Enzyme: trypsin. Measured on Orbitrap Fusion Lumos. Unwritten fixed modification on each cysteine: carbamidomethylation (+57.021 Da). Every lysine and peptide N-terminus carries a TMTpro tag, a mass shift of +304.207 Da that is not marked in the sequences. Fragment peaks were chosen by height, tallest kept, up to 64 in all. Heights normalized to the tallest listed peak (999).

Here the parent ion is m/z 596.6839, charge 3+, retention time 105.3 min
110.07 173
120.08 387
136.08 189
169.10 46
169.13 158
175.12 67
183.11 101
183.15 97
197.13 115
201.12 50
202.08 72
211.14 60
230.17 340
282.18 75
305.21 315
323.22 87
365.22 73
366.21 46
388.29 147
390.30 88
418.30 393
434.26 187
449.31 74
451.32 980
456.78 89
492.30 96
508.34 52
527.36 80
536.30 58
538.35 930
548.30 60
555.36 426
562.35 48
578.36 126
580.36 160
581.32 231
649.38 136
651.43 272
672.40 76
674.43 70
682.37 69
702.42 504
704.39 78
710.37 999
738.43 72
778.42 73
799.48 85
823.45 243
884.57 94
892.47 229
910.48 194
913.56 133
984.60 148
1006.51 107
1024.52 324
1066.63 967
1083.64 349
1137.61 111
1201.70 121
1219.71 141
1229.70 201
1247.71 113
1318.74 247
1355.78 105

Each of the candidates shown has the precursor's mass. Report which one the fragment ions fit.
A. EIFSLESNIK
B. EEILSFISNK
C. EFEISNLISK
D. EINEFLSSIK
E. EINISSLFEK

EFEISNLISK, choice C. The b and y ion matches total 2 for A, 3 for B, 10 for C, 4 for D and 3 for E.

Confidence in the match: 0.99
Fragment annotation:
mz,ion
710.37,b3
451.32,y1
538.35,y2
120.08,immonium F
1024.52,b6
305.21,tag ion
651.43,y3
823.45,b4
581.32,b2
892.47,b5-H2O
910.48,b5
434.26,b1
1137.61,b7
1006.51,b6-H2O
183.11,int. IS-H2O
202.08,int. SN
682.37,a3
201.12,int. IS